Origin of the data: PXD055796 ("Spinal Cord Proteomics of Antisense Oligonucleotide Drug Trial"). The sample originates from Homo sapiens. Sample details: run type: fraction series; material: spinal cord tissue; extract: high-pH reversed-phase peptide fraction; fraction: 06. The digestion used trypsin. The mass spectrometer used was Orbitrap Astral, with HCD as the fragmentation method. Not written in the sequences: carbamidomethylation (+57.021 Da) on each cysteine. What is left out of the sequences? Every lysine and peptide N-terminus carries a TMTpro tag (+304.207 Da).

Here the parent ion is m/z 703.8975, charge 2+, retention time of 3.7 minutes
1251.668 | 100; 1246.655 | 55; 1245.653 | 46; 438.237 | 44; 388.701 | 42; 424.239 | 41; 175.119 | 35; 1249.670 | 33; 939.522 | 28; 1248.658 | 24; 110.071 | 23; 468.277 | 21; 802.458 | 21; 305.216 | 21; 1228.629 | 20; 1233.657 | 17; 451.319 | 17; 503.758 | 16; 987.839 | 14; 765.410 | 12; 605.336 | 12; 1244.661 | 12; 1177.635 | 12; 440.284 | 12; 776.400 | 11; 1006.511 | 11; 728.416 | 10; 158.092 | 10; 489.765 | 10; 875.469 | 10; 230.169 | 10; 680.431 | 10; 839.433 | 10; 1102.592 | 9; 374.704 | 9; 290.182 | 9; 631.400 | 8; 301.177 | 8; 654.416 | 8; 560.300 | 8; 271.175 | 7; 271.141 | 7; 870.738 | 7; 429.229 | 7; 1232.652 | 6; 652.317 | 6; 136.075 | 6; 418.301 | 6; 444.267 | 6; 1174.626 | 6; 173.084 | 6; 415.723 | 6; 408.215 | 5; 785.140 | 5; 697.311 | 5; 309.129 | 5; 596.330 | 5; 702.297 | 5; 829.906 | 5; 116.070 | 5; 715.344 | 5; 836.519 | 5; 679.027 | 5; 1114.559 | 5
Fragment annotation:
y1 +R: 175.119
y5: 631.400
y7 +GN: 802.458
y8 +H: 939.522
b1 +Y: 468.277
b2 +H: 605.336
b4 +GN: 776.400
b4 2+: 388.701
b5 +V: 875.469
b5 2+: 438.237
b6 +M: 1006.511
b6 2+: 503.758
b7 2+ +L: 560.300
y1-NH3: 158.092
y2-NH3: 271.175
y6-NH3: 728.416
b5-H2O 2+: 429.229
a1: 440.284
int. GNV: 271.141
int. HGN: 309.129
immonium H: 110.071
immonium Y: 136.075
whole tag: 305.216
Candidates:
  YHGNVMLLR | secure, 99%
Theoretical neutral mass: 1405.7825 Da; Intensity explained: 39%; Bonds covered: 7 of 8; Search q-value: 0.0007; From protein: Fatty acid synthase (FASN, P49327); Protein's organism: Homo sapiens; Observed mass: 1405.780 Da; Stretches of unproven order: G3-N4